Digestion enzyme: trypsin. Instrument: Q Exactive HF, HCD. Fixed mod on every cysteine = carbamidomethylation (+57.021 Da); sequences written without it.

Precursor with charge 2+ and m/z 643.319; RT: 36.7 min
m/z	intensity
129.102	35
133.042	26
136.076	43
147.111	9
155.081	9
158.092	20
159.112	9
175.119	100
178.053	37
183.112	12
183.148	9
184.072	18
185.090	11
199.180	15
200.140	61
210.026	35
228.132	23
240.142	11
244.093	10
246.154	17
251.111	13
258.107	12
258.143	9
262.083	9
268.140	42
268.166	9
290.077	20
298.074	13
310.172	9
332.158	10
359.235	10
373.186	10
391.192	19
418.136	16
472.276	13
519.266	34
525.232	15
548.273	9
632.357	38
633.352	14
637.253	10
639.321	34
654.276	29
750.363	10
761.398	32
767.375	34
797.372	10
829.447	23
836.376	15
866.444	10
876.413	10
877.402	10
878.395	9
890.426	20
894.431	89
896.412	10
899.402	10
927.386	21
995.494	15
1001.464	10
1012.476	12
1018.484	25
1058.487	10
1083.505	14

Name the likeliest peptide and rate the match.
{"[Gln->pyro-Glu]-QRQEELCLAR": "99%"}

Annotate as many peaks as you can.
y1+ = 175.12; y2+ = 246.15; y3+ = 359.24; y4+ = 519.27; y5+ = 632.36; y6+ = 761.40; y7+ = 890.43; y8+ = 1018.48; b2+ = 268.14; b4+ = 525.23; b5+ = 654.28; b6+ = 767.38; b7+ = 927.39; y1-NH3+ = 158.09; y8-NH3+ = 1001.46; b2-NH3+ = 251.11; b5-NH3+ = 637.25; a2+ = 240.14; a7+ = 899.40; C(cam) immonium = 133.04

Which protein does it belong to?
Retinol-binding protein 4 (RBP4, P02753), residues 172 to 181.

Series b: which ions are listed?
b2, b4, b5, b6 and b7.

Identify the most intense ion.
Identity of m/z 175.119: y1+ - the last residue (R), charge 1+.

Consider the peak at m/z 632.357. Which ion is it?
The ion y5+ accounts for m/z 632.357: the last 5 residues (LCLAR), charge 1+.